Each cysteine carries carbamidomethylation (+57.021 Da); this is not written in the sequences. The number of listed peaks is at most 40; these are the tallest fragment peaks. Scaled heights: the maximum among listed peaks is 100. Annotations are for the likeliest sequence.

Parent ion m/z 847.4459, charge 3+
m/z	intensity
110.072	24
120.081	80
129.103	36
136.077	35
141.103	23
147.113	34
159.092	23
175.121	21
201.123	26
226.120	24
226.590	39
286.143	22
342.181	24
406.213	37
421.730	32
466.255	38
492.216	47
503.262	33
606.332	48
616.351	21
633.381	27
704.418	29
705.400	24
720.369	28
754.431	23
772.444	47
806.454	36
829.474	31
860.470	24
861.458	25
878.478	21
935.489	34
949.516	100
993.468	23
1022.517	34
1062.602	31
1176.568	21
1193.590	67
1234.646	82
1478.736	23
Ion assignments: 147.11 (y1 +K), 406.21 (y3 +CV), 606.33 (y5 +SL), 705.40 (y6 +V), 806.45 (y7 +T), 935.49 (y8 +E), 1022.52 (y9 +S), 1193.59 (y11 +GN), 1478.74 (y14 +GDL), 633.38 (b5), 704.42 (b6 +A), 878.48 (b8 +SS), 949.52 (b9 +A), 1062.60 (b10 +L), 1234.65 (b12 +GD), 129.10 (y1-H2O), 1176.57 (y11-NH3), 503.26 (b4-NH3), 616.35 (b5-NH3), 860.47 (b8-H2O), 861.46 (b8-NH3), 466.26 (b9-H2O++), 201.12 (internal-SI), 286.14 (internal-LGD), 136.08 (immonium Y)
Assignment: RLYSIASSALGDLGNSETVSLCVK, 99%
Chemical formula: C108H182N30O38S
Explained intensity: 65%
Cleavages seen: 14 of 23
Observed mass: 2539.316 Da
Cleavage: one end was not made by the enzyme
Residues the ladder does not order: R1-I5, G11-D12, G14-N15, S20-L21, C22-V23

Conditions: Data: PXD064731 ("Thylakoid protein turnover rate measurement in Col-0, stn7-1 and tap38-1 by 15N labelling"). The analysed material came from Arabidopsis thaliana. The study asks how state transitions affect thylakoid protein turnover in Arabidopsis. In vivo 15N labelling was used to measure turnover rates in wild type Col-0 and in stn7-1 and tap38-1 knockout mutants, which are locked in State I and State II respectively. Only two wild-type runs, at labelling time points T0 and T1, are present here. Proteolytic enzyme: trypsin. MS instrument: Orbitrap Exploris 240 | fragmentation: HCD.